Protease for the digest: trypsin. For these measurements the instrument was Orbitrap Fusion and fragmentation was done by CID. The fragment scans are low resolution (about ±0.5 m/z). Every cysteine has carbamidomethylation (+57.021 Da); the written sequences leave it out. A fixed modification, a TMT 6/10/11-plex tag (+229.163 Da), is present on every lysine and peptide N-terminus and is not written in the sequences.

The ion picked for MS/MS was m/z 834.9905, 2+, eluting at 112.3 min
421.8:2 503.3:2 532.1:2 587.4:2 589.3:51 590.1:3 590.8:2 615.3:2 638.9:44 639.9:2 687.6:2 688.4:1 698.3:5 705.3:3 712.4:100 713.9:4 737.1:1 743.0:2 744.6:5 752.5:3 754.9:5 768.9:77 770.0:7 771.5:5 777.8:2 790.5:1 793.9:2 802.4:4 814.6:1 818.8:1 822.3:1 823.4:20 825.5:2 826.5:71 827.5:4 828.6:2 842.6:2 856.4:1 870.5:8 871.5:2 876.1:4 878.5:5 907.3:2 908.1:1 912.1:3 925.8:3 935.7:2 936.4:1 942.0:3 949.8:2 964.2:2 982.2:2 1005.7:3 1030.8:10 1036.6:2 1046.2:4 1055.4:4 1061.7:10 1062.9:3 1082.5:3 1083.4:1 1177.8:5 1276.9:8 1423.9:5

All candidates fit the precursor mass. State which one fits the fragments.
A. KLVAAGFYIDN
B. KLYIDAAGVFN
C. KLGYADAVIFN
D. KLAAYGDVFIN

D; KLAAYGDVFIN. Matched b and y ion counts: 5 for A, 3 for B, 8 for C and 16 for D.

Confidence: 99%
Fragment ions:
b1: 587.4
b7++ or y5-H2O: 589.3
b8++: 638.9
b9++: 712.4
b10++: 768.9
b3: 771.5
precursor-H2O++: 826.5
b5: 1005.7
y10: 1082.5
y10 isotope: 1083.4
b7: 1177.8
b8: 1276.9
b9: 1423.9